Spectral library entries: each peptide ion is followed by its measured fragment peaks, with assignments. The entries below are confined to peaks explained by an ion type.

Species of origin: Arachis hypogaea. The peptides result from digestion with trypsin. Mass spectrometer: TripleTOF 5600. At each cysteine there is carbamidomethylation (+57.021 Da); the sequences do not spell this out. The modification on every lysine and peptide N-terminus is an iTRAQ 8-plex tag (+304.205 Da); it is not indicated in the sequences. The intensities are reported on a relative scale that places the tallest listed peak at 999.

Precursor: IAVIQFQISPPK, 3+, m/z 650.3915
305.215 : 263 intact tag; 323.217 : 264 y(3)++; 390.308 : 117 a(1); 418.296 : 999 b(1); 451.319 : 364 y(1); 461.330 : 89 a(2)
489.327 : 653 b(2); 548.382 : 226 y(2); 560.400 : 126 a(3); 588.397 : 952 b(3); 645.424 : 335 y(3); 701.493 : 318 b(4)
732.449 : 190 y(4); 829.548 : 363 b(5); 1104.661 : 143 b(7)
Estimated probability: 99%

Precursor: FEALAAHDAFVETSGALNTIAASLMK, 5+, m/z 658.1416
324.128 : 118 int. AHD; 451.320 : 999 y(1); 452.277 : 129 b(1); 580.301 : 754 b(8)++; 582.354 : 629 y(2); 652.360 : 257 b(3)
695.441 : 219 y(3); 738.891 : 260 b(11)++; 765.455 : 262 b(4); 782.475 : 201 y(4); 803.415 : 246 b(12)++; 836.461 : 368 b(5)
853.505 : 235 y(5); 907.506 : 382 b(6); 916.952 : 132 b(15)-H2O++; 924.542 : 314 y(6); 961.471 : 117 b(16)++; 1230.636 : 865 b(9)
1349.711 : 331 a(10); 1377.701 : 627 b(10); 1688.837 : 226 b(13)-H2O; 1903.935 : 109 b(16)-H2O
Estimated probability: 99%